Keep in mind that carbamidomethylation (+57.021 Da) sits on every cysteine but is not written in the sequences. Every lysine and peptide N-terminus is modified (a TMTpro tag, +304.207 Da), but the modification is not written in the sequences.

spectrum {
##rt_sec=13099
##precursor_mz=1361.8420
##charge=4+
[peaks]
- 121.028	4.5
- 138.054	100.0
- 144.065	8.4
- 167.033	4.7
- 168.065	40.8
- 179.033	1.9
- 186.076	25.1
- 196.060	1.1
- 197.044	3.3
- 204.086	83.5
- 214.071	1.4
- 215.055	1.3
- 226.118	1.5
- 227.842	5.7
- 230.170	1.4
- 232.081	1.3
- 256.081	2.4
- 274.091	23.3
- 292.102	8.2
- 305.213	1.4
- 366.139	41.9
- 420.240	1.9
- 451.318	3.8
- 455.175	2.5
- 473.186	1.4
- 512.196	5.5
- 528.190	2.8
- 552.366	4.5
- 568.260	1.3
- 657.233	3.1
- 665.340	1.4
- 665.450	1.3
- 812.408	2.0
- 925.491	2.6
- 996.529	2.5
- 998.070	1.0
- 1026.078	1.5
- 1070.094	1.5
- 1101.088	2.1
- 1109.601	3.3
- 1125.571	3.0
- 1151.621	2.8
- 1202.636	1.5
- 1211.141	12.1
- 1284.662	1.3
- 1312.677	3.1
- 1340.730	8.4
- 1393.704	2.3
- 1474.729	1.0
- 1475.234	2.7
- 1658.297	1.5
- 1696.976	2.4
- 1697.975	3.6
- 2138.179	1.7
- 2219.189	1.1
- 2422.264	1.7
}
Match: DASSFLAEWQNITK plus an N-glycan near 3226 Da; its composition is open, probable
Measured neutral mass: 5443.339 Da
Peak labels:
mz,ion
451.32,y1
552.37,y2
665.45,y3
420.24,b1
665.34,b4
812.41,b5
925.49,b6
996.53,b7
1125.57,b8
138.05,HexNAc fragment oxonium
144.07,HexNAc fragment oxonium
168.07,HexNAc-2H2O oxonium
186.08,HexNAc-H2O oxonium
204.09,HexNAc oxonium
274.09,NeuAc-H2O oxonium
292.10,NeuAc oxonium
366.14,HexHexNAc oxonium
528.19,Hex2HexNAc oxonium
657.23,HexHexNAcNeuAc oxonium
1109.60,Y0²⁺
1211.14,Y1²⁺
1312.68,Y2²⁺
1393.70,Y3²⁺
1474.73,Y4²⁺
305.21,cleaved tag
1475.23,Y4²⁺ M+1

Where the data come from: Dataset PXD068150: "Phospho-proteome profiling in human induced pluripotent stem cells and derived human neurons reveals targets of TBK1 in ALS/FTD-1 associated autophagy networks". The sample material stems from Homo sapiens. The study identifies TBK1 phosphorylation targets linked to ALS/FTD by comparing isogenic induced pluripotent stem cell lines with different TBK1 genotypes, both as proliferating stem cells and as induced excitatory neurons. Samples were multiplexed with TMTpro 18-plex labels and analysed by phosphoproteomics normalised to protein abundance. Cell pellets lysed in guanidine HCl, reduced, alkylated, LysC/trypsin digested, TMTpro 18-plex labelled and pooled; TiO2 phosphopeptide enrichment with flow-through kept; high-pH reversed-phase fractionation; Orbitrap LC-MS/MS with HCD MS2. Experimental condition: method: TMTpro 18-plex, Orbitrap HCD MS2. Digestion was done with trypsin. Dissociation method: HCD.